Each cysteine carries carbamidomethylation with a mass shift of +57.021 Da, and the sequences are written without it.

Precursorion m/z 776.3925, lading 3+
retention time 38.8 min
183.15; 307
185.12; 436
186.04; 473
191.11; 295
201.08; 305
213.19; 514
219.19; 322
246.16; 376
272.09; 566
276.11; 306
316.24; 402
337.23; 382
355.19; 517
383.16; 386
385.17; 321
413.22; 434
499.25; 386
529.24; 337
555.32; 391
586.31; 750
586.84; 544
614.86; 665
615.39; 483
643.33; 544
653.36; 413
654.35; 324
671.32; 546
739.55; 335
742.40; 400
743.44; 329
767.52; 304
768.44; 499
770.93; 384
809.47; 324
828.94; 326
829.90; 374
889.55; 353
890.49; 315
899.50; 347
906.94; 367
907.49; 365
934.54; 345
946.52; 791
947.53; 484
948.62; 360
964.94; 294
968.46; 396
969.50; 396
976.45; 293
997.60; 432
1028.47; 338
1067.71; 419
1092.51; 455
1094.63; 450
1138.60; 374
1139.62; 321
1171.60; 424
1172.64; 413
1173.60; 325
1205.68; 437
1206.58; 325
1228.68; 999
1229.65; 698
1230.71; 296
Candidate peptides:
* QGTIDGVIDSLGPQGFVTEHEK (0.99)
Mods: none
Precursor error: +5.0 ppm
Cleavages seen: 13 of 21
From protein: Oxidoreductase FAD/NAD(P)-binding domain protein (Nmar_0267, A9A335)
Measured neutral mass: 2326.156 Da
Order not fixed by the main ion series: Q1-G2, T3-I4, G6-V7, I8-D9, S10-L11, P13-Q14, T18-E19, E21-K22
Labelled peaks: 186.04 -> b2, 276.11 -> y2, 413.22 -> y3, 586.31 -> y16^3+ or y10^2+, 614.86 -> y11^2+, 643.33 -> y5, 653.36 -> b7-H2O, 671.32 -> b7 or y12^2+, 742.40 -> y6, 828.94 -> y15^2+, 889.55 -> y7, 899.50 -> b9, 906.94 -> y17^2+, 946.52 -> y8, 947.53 -> y8 iso1, 964.94 -> y18^2+, 1171.60 -> y10, 1228.68 -> y11, 1229.65 -> y11 iso1

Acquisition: The sample derives from Nitrosopumilus maritimus SCM1. Conditions of this sample: strain: SCM1; material: whole cells; medium: trace metal clean medium with 1 mM ammonia. Proteins were proteolysed with trypsin. What were the spectra measured on? Orbitrap Fusion. The fragment scans are low resolution (about ±0.5 m/z).